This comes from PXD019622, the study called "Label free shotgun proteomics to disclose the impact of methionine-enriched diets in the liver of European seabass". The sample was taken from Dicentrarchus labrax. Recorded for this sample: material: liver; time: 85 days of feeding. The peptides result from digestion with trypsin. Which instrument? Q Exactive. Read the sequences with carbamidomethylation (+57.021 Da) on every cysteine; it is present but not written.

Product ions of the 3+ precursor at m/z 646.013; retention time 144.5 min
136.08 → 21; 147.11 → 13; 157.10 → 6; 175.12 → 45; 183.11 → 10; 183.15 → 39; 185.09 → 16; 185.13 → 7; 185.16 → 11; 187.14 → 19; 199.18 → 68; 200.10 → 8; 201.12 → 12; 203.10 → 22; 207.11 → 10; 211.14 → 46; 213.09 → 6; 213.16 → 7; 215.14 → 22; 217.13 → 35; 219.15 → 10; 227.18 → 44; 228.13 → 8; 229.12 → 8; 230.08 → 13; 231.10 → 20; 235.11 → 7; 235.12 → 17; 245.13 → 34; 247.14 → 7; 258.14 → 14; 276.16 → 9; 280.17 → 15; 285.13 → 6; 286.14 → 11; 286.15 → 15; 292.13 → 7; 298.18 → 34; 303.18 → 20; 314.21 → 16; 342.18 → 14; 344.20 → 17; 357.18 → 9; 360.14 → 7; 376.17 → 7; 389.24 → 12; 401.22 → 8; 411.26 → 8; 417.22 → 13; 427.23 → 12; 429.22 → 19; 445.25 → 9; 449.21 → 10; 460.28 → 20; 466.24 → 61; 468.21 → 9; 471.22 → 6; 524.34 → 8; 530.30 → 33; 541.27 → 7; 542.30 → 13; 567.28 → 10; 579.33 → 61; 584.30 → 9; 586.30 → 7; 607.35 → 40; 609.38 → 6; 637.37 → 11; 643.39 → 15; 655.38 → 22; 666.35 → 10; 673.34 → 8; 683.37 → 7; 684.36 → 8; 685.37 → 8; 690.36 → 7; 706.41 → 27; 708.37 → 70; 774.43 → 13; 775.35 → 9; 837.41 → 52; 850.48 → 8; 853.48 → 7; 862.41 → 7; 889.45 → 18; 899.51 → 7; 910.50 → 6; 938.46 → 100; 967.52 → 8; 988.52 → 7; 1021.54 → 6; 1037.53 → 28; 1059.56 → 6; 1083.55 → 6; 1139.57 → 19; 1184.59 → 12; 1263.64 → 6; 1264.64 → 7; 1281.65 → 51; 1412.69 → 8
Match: LLSPIMPFVTEELYQR
Confidence: 0.99
Modified residues: none | Elemental formula: C90H142N20O25S | Theoretical neutral mass: 1935.0176 Da | Share of listed intensity explained: 66% | Bond coverage: 14 of 15 | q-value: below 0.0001 | Residues whose order the peaks leave open: none
What each peak is:
- y_1, 175.12
- y_2, 303.18
- y_3, 466.24
- y_4, 579.33
- y_5, 708.37
- y_6, 837.41
- y_7, 938.46
- y_8, 1037.53
- y_9, 1184.59
- y_10, 1281.65
- y_11, 1412.69
- b_2, 227.18
- b_3, 314.21
- b_4, 411.26
- b_5, 524.34
- b_6, 655.38
- b_8, 899.51
- y_2-NH3, 286.15
- y_3-NH3, 449.21
- y_5-H2O, 690.36
- y_10-H2O, 1263.64
- b_6-H2O, 637.37
- a_2, 199.18
- internal-SP-CO, 157.10
- internal-LS-H2O, 183.11
- internal-PI-CO, 183.15
- internal-SP, 185.09
- internal-LS, 201.12
- internal-TE-CO, 203.10
- internal-PI, 211.14
- internal-TE-H2O, 213.09
- internal-PF-CO, 217.13
- internal-FV-CO, 219.15
- internal-TE, 231.10
- internal-PF, 245.13
- internal-FV, 247.14
- internal-LSP-H2O, 280.17
- internal-YQ, 292.13
- internal-LSP, 298.18
- internal-PIM, 342.18
- internal-PFV, 344.20
- internal-TEE, 360.14
- internal-MPF, 376.17
- internal-SPIM, 429.22
- internal-PFVT, 445.25
- internal-PIMPF, 586.30
- internal-PIMPFV, 685.37
- immonium Y, 136.08
- y_10-H2O 13C, 1264.64